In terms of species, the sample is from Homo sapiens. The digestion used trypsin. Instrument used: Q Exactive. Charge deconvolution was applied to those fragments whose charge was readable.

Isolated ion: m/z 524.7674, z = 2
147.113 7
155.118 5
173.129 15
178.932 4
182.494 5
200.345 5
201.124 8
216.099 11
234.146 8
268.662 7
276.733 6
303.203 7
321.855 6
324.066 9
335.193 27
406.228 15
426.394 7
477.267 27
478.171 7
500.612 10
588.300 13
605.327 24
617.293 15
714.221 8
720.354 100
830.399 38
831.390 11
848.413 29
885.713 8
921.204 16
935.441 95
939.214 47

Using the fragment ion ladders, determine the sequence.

Converting the precursor at m/z 524.7674 (2+) to neutral mass gives 1047.520 Da.

From a start of water plus a proton (19.018), the y ions read from the C-terminal end:
y1 147.113: +128.095 = K
y2 234.146: +87.033 = S
y3 335.193: +101.047 = T
y4 406.228: +71.035 = A
y5 477.267: +71.039 = A
y6 605.327: +128.060 = Q
y7 720.354: +115.027 = D
y8 848.413: +128.059 = Q
y9 935.441: +87.028 = S
Intact peptide (MH+) less the final y ion: 113.09 = L/I

Peptide: LSQDQAATSK | calculated mass: 1047.520 Da. The mass differences alone cannot distinguish L from I.

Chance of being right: 0.99
Labelled peaks:
y1	147.11
y2	234.15
y3	335.19
y4	406.23
y5	477.27
y6	605.33
y7	720.35
y8	848.41
y9	935.44
b2	201.12
y6-NH3	588.30
y8-H2O	830.40
y8-NH3	831.39
a2	173.13
int(SQ)	216.10